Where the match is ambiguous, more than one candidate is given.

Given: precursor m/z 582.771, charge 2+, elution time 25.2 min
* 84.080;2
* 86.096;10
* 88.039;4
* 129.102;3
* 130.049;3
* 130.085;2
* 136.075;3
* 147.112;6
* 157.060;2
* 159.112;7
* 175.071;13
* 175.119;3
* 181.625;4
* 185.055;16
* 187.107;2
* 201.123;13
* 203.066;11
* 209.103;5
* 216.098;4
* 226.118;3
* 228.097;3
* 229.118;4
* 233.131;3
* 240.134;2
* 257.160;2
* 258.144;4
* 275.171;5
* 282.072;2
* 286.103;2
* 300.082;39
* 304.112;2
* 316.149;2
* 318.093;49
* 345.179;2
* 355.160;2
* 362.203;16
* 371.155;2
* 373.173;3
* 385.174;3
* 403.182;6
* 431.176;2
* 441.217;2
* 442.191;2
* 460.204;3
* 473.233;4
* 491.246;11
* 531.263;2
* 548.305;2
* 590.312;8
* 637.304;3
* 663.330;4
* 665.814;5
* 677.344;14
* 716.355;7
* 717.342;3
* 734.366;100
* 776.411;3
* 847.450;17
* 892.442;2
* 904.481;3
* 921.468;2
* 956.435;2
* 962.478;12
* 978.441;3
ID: DSDIGSVESQK
Probability correct: 0.99
Alternative assignments: none close
PTMs: none; Calculated mass: 1163.5306 Da; Intensity explained: 83%; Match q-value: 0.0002; Observed mass: 1163.527 Da; Termini: one end was not made by the enzyme; Residues whose order the peaks leave open: D1-S2
Annotation: 147.112 is y1+ +K | 275.171 is y2+ +Q | 362.203 is y3+ +S | 491.246 is y4+ +E | 590.312 is y5+ +V | 677.344 is y6+ +S | 734.366 is y7+ +G | 847.450 is y8+ +I | 962.478 is y9+ +D | 203.066 is b2+ +DS | 318.093 is b3+ +D | 431.176 is b4+ +I | 129.102 is y1-H2O+ | 130.085 is y1-NH3+ | 257.160 is y2-H2O+ | 258.144 is y2-NH3+ | 345.179 is y3-NH3+ | 473.233 is y4-H2O+ | 716.355 is y7-H2O+ | 717.342 is y7-NH3+ | 185.055 is b2-H2O+ | 300.082 is b3-H2O+ | 88.039 is a1+ | 175.071 is a2+ | 403.182 is a4+ | 159.112 is internal SV-CO | 187.107 is internal SV | 201.123 is internal DI-CO | 216.098 is internal SQ | 229.118 is internal DI | 316.149 is internal SDI | 373.173 is internal SDIG | 84.080 is imm(K-NH3) | 86.096 is imm(L/I)

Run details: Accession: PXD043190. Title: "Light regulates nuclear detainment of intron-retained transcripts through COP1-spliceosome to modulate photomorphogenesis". Sample from Arabidopsis thaliana. Sample details: genotype: DCS2 overexpression (YFP tag); treatment: immunoprecipitation bait DCS2 (YFP tag). Protease: trypsin. Peptides were fragmented with HCD and the spectra were recorded on Orbitrap Fusion.